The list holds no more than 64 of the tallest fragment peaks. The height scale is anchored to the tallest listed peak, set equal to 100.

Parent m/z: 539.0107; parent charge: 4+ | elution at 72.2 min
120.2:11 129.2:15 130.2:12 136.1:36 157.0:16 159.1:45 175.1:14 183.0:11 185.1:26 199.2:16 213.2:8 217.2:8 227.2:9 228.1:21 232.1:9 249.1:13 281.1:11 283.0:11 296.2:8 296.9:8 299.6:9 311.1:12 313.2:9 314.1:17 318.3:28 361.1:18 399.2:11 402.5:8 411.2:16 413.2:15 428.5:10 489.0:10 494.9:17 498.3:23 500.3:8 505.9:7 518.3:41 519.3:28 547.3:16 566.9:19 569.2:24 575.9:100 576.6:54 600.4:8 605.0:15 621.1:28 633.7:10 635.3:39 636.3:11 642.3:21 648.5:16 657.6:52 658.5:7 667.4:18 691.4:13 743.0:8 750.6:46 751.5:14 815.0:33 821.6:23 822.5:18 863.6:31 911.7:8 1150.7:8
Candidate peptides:
1. AGVLSPEWYDTLWHHEGR	high
Modified residues: none | Elemental formula: C99H137N27O28 | Bond coverage: 14 of 17 | Measured neutral mass: 2152.014 Da | Stretches of unproven order: A1-G2, L4-S5, T11-L12
What each peak is:
b2: 129.2
Y immonium: 136.1
W immonium: 159.1
y1: 175.1
b3: 228.1
y2: 232.1
a4: 313.2
y5 2+: 318.3
y3: 361.1
y6 2+ or b5-NH3: 411.2
y4: 498.3
y8 2+: 518.3
y9 2+: 575.9
y5: 635.3
y10 2+: 657.6
y11 2+: 750.6
y12 2+: 815.0
y6: 821.6
y13 2+: 863.6
y9: 1150.7

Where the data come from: Organism of origin: Methylorubrum extorquens PA1. Conditions of this sample: strain: PA1; material: bacterial cells. Digested with trypsin. Run on Orbitrap Fusion, fragmented with HCD. Expect fragment mass errors of up to 0.5 m/z.